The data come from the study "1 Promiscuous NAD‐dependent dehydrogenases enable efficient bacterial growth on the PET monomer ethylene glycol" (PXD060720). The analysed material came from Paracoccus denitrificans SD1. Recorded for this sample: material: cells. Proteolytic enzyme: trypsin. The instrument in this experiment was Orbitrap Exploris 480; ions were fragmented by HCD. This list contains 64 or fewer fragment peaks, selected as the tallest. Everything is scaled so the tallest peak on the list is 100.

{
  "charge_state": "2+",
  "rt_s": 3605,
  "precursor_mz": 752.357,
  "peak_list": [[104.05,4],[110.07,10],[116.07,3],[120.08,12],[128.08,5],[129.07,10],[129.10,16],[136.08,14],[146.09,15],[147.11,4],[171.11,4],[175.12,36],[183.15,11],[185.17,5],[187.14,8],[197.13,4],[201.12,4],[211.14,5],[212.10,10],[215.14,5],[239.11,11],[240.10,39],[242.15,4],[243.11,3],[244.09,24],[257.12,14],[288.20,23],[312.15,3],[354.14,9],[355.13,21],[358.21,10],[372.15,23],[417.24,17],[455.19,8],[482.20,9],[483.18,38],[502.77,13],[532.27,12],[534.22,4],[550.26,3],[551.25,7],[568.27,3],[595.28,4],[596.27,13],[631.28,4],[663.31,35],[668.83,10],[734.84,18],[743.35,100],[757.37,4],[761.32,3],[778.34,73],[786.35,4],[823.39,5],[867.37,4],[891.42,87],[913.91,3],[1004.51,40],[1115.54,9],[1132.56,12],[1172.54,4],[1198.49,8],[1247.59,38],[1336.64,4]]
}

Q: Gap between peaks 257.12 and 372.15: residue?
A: Spacing 115.03 -> aspartate (D), residue mass 115.03.

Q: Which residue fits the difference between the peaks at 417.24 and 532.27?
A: The gap comes to 115.03. The residue that fits is aspartate (D), residue mass 115.03.

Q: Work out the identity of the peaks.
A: {"y1 +R": 175.12, "y2 +I": 288.20, "y3 +E": 417.24, "y4 +D": 532.27, "y5 +M": 663.31, "y6 +D": 778.34, "y7 +L": 891.42, "y8 +L": 1004.51, "y9 +Q": 1132.56, "y10 +D": 1247.59, "b2 +QQ": 257.12, "b3 +D": 372.15, "y6-17": 761.32, "y9-17": 1115.54, "b2-18": 239.11, "b2-17": 240.10, "b3-18": 354.14, "b3-17": 355.13, "b4-18": 482.20, "b4-17": 483.18, "b5-18": 595.28, "b7-18": 823.39, "b10-18": 1198.49, "precursor-18(2+)": 743.35, "int. QL": 242.15, "int. QD": 244.09, "imm(M)": 104.05}

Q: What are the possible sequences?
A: QQDQLLDMDEIR
Probability: 0.95

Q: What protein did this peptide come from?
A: Serine hydroxymethyltransferase (glyA, A1B0I7), residues 152 to 163.